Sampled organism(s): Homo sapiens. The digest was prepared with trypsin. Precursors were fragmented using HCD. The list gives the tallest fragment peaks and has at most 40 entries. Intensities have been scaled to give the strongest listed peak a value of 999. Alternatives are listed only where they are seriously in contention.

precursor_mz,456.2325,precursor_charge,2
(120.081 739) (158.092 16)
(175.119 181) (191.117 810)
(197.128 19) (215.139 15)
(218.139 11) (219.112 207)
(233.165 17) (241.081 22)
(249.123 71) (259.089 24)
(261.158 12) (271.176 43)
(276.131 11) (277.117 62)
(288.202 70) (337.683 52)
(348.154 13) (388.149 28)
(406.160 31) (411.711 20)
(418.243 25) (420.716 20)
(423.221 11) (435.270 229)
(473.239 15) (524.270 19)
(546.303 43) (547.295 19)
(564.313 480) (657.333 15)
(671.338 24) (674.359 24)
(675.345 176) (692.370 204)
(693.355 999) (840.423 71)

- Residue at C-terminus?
  Arginine, i.e. R.

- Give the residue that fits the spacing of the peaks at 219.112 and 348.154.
  They sit 129.042 apart, and that matches glutamine (Q) with deamidation (residue mass 129.043).

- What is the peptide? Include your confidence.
    AFQ(deam)EFIR (99%)

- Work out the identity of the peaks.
  y1 175.119; y2 288.202; y3 435.270; y4 564.313; y5 693.355; y6 840.423; y6++ 420.716; b2 219.112; b3 348.154; y1-NH3 158.092; y2-NH3 271.176; y3-NH3 418.243; y4-H2O 546.303; y5-H2O 675.345; y6-H2O++ 411.711; a2 191.117; internal-FI-CO 233.165; internal-FQ(deam)-CO 249.123; internal-FI 261.158; internal-FQ(deam) 277.117; internal-FQ(deam)E-H2O 388.149; internal-FQ(deam)E 406.160; immonium F 120.081

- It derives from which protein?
  tRNA (uracil-5-)-methyltransferase homolog A (TRMT2A, Q8IZ69), residues 291 to 297.